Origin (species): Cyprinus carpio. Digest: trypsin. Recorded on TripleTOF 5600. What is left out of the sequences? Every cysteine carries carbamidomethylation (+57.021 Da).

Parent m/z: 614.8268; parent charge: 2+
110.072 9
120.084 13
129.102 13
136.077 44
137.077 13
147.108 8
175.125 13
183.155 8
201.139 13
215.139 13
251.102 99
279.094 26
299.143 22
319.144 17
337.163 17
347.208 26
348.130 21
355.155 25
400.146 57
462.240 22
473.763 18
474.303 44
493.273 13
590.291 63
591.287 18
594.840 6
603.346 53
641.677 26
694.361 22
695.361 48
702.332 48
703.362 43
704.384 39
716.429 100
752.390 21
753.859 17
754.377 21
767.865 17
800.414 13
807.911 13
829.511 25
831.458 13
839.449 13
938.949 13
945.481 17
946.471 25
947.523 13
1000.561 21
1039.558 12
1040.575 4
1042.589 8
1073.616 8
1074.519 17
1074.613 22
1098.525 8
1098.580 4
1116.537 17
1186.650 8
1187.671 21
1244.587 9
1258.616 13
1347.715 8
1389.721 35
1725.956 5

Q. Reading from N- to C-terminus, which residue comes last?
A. Arginine, written R.

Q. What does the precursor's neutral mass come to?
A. Taking the proton mass 1.00728 off the m/z and then multiplying by 2 gives 1227.639 Da.

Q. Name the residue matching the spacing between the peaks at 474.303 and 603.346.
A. Measured gap 129.043 versus residue mass 129.043: a match to glutamate (E).

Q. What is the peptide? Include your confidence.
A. (ac)-ADNGLLESVLR
Chance of being right: 99%

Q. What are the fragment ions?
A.
b4	400.146
y4	474.303
y5	603.346
y6	716.429
y7	829.511
y10-NH3	1098.580

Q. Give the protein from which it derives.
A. phenylalanine--tRNA ligase (LOC109047443, A0A9Q9W005), residues 2 to 12; it is shared, with other genes numbering 10.

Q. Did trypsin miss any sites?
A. The peptide contains none.